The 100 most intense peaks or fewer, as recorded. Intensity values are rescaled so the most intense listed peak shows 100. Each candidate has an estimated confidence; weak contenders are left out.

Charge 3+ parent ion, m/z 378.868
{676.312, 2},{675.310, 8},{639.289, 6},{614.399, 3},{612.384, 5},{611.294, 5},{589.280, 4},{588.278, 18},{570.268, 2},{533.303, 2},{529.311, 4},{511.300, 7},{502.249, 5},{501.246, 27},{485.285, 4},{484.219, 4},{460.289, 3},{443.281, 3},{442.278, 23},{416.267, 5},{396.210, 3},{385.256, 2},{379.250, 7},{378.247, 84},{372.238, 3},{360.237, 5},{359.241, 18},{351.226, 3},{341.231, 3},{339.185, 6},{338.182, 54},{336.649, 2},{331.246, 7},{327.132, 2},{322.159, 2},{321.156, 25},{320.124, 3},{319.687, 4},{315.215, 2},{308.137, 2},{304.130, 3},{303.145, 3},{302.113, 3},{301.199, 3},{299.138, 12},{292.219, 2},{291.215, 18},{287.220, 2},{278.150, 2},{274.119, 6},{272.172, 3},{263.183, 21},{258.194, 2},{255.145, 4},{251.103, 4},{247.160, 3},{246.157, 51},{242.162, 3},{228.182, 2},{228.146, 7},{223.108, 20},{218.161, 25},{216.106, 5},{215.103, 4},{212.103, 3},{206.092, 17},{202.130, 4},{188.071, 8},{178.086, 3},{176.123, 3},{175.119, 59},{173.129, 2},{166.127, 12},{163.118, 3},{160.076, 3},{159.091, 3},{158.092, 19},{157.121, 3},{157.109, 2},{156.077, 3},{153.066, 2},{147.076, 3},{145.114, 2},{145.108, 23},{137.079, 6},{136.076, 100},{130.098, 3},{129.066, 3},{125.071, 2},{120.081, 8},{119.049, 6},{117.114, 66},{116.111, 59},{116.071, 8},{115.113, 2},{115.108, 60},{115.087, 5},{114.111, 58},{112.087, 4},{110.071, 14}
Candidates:
- [+144.1021]-TITSSYYR, probability 0.99
PTMs: an iTRAQ 4-plex tag on the N-terminus; Theoretical neutral mass: 1133.5839 Da; Share of listed intensity explained: 68%; Observed mass: 1133.582 Da; Residues whose order the peaks leave open: none
What each peak is:
immonium R-NH3: 112.087
reporter ion: 114.111
reporter ion: 115.108
reporter ion: 115.113
reporter ion: 116.111
reporter ion: 117.114
immonium Y: 136.076
immonium Y 13C: 137.079
intact tag: 145.108
y(1)-H2O: 157.109
y(1)-NH3: 158.092
y(1): 175.119
y(1) 13C: 176.123
a(1): 218.161
int. SY-CO: 223.108
b(1): 246.157
b(1) 13C: 247.160
int. SY: 251.103
int. YY-CO: 299.138
y(2)-NH3: 321.156
y(2)-NH3 13C: 322.159
int. YY: 327.132
a(2): 331.246
y(2): 338.182
y(2) 13C: 339.185
b(2)-H2O: 341.231
b(2): 359.241
b(3)-H2O: 442.278
b(3)-H2O 13C: 443.281
b(3): 460.289
y(3)-NH3: 484.219
y(3): 501.246
y(3) 13C: 502.249
b(4)-H2O: 529.311
y(4)-H2O: 570.268
y(4): 588.278
y(4) 13C: 589.280
y(5): 675.310
y(5) 13C: 676.312

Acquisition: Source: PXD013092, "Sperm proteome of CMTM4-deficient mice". The biological source of the sample is Mus musculus. Peptides were generated by digestion with trypsin. Measured on Q Exactive.